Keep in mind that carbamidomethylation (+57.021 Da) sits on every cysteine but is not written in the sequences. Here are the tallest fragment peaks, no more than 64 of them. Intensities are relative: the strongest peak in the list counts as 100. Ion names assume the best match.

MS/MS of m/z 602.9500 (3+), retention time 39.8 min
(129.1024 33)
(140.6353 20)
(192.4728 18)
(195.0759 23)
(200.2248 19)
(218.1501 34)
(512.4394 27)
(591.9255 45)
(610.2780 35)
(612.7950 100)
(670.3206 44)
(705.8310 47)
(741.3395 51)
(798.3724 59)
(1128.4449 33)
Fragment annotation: 612.7950 [y11++], 798.3724 [y15++], 741.3395 [y14++], 705.8310 [y13++], 670.3206 [y12++], 218.1501 [y2], 129.1024 [y1-H2O], 195.0759 [b2-NH3]
Top hit: NPNAADSRAEAFSEEAK
Probability correct: 0.90
Elemental formula: C74H115N23O30; Theoretical neutral mass: 1805.8180 Da; Matched intensity: 66%; Source protein: Staphylococcal nuclease domain-containing protein 1 (tsn-1, Q19328); Location: 233-249

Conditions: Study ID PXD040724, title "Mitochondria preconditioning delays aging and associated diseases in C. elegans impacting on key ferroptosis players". Taxonomy: Caenorhabditis elegans. Conditions of this sample: material: whole worms; extract: tryptic digest of worm lysate. The protease used was trypsin. The data come from Q Exactive.